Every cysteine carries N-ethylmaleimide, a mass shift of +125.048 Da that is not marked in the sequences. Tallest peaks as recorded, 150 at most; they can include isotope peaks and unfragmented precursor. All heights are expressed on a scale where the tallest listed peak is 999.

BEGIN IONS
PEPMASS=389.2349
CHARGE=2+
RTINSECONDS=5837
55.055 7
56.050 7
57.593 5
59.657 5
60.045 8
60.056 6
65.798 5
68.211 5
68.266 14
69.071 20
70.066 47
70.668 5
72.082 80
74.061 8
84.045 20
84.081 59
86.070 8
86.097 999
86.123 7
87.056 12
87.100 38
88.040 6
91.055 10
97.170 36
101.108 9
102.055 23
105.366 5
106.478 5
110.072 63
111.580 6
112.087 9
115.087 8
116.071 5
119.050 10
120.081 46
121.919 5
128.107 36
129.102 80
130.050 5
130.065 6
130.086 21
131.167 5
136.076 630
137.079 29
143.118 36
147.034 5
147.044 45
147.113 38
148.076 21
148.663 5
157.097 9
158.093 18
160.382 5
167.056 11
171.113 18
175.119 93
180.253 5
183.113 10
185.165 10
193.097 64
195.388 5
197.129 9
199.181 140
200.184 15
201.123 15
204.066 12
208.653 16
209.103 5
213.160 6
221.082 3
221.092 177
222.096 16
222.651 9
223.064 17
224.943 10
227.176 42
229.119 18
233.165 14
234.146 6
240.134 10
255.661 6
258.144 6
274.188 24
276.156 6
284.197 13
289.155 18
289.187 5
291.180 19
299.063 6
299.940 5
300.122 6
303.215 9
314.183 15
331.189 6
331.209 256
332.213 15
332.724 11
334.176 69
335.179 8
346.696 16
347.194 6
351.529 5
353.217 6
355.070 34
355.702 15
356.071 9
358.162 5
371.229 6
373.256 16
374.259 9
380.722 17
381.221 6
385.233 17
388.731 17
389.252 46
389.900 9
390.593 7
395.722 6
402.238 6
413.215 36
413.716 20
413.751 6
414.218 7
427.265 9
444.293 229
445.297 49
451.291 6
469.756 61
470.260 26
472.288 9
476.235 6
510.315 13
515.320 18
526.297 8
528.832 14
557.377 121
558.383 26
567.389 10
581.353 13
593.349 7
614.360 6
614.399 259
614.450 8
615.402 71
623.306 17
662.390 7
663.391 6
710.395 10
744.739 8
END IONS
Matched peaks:
* 72.082 = immonium V
* 86.097 = immonium L/I
* 87.100 = immonium L/I isotope
* 112.087 = immonium R-NH3
* 129.102 = int GV-CO
* 136.076 = immonium Y
* 137.079 = immonium Y isotope
* 143.118 = int GL-CO
* 157.097 = int GV
* 158.093 = y1-NH3
* 171.113 = int GL
* 175.119 = y1
* 193.097 = a2
* 221.092 = b2
* 222.096 = b2 isotope
* 222.651 = y4++
* 274.188 = y2
* 284.197 = int GLI
* 314.183 = y3-NH3
* 331.209 = y3
* 332.213 = y3 isotope
* 334.176 = b3
* 335.179 = b3 isotope
* 380.722 = parent-NH3++
* 381.221 = parent-NH3++ isotope
* 427.265 = y4-NH3
* 444.293 = y4
* 445.297 = y4 isotope
* 557.377 = y5
* 558.383 = y5 isotope
* 614.399 = y6
* 615.402 = y6 isotope
Potential peptides:
* YGLIGVR | 99%
Formula: C36H60N10O9; Monoisotopic mass: 776.4545 Da; Intensity explained: 67%; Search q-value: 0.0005; Source protein: Short stop, isoform H (shot, A1Z9J3); Protein's organism: Drosophila melanogaster
Likely interfering peptide: IILDEAHVVR, charge 3, m/z 388.90; its peaks: b2 227.176, y3 373.256, y4 510.315, y5 581.353, y6 710.395

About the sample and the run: The origin of the sample is Drosophila melanogaster. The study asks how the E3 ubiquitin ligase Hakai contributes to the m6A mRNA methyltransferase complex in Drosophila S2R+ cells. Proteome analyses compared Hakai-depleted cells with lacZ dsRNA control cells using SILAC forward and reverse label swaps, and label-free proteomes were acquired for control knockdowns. Digestion: trypsin. Instrument: Q Exactive Plus, HCD.